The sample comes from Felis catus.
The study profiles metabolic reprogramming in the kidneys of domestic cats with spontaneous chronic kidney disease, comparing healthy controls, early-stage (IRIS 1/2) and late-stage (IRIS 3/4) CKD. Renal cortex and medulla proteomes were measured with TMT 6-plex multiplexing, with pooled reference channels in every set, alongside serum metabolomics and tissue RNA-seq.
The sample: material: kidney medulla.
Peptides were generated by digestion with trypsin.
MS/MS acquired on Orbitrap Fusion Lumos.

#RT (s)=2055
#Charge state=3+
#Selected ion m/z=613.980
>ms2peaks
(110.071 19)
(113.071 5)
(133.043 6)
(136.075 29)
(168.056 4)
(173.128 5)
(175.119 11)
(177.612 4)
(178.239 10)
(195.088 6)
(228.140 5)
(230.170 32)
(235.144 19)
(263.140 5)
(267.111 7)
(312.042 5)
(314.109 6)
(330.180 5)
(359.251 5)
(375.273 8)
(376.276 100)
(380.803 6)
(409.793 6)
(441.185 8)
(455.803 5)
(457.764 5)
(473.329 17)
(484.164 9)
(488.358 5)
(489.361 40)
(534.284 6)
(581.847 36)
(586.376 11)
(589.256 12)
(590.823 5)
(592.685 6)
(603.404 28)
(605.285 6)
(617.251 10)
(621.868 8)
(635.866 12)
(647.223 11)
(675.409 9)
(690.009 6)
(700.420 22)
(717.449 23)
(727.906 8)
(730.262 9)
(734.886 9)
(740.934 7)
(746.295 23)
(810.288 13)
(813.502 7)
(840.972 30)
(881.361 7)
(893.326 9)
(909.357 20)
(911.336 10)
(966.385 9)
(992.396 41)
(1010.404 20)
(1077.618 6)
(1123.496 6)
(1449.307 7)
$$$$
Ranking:
- VYC(cam)GHEYTINNLK(tmt) (99%)
Elemental formula: C79[13C]4H127N20[15N]O24S
Calculated monoisotopic mass: 1838.9188 Da
Intensity explained: 61%
From protein: Hydroxyacylglutathione hydrolase, mitochondrial (IGFALS, A0ABI7WDT4)
Location: 218-230
Measured neutral mass: 1838.918 Da
Order taken from the database: V1-Y2, C3-H5
What each peak is: 376.276 y1, 992.396 b8-H2O, 489.361 y2, 230.170 whole tag, 136.075 imm Y, 603.404 y3, 746.295 b6, 717.449 y4, 700.420 y4-NH3, 1010.404 b8, 909.357 b7, 235.144 a2, 110.071 imm H, 589.256 a5, 586.376 y3-NH3, 617.251 b5, 484.164 C(cam)GHE internal, 881.361 a7, 813.502 y5-NH3, 267.111 HE internal, 1123.496 b9, 1077.618 y7-NH3, 133.043 imm C(cam), 195.088 GH internal, 359.251 y1-NH3, 263.140 b2